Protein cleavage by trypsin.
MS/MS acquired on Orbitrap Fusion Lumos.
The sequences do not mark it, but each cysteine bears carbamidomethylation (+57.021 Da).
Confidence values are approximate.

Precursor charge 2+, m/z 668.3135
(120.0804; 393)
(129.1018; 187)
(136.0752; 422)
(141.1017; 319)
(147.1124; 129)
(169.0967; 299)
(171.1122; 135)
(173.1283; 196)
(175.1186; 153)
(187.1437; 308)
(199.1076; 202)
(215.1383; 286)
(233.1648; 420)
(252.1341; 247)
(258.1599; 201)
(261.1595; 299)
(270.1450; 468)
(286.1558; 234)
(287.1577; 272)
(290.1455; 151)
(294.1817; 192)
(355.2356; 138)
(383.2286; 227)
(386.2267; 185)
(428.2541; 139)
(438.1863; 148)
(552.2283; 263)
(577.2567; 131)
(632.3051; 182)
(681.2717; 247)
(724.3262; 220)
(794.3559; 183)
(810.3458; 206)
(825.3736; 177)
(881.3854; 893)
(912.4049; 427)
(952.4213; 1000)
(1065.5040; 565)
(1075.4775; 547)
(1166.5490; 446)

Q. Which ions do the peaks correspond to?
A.
mz,ion
175.1186,y1+ +R
290.1455,y2+ +D
577.2567,y5+ +ATD
724.3262,y6+ +F
825.3736,y7+ +T
912.4049,y8+ +S
1075.4775,y9+ +Y
261.1595,b2+ +LF
233.1648,a2+
120.0804,immonium F
136.0752,immonium Y

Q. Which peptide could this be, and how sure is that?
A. LFYSTFATDDR
Certainty: secure, 99%
Also possible: -
Likely co-fragmented peptide: APTLASLENCMK, charge 2, m/z 667.82; its peaks: y1+ 147.1124, b2+ 169.0967, b3+ 270.1450, b4+ 383.2286, y3+ 438.1863, y4+ 552.2283, y5+ 681.2717, y6+ 794.3559, y7+ 881.3854, y8+ 952.4213, y9+ 1065.5040, y10+ 1166.5490